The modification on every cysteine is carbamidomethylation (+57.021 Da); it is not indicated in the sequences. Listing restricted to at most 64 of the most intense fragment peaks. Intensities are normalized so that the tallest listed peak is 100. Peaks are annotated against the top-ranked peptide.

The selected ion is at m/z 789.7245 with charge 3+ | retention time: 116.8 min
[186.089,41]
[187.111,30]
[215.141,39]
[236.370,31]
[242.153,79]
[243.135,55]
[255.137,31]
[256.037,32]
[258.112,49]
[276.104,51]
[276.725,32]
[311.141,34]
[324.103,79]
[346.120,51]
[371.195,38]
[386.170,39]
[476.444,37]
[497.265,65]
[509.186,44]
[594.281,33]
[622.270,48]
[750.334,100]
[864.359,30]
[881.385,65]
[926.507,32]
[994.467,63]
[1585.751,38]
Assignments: 324.103 [b2 +YC], 509.186 [b4 +GQ], 622.270 [b5 +L], 750.334 [b6 +Q], 881.385 [b7 +M], 994.467 [b8 +I], 215.141 [y2-H2O], 864.359 [b7-NH3], 346.120 [internal CGQ], 371.195 [internal IQE], 386.170 [internal QEQ]
Candidate: YCGQLQMIQEQISNLEAQIT [0.90]
Matched intensity: 47%
Cleavages seen: 6 of 19
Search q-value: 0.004
Protein: Keratin, type I cytoskeletal 9 (KRT9, P35527)
Residues: 405-424
Species: Homo sapiens
Cleavage: one end was not made by the enzyme
Residues whose order the peaks leave open: Y1-C2, G3-Q4, Q9-T20

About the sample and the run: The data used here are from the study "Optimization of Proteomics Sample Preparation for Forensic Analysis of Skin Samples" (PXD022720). The origin of the sample is Homo sapiens. Conditions of this sample: material: epidermal skin (pooled from donors); extract: ProteaseMAX surfactant; time: 16 h trypsin digestion; digestion temperature: 37 °C. The peptides come from proteins digested with trypsin. The instrument was Q Exactive.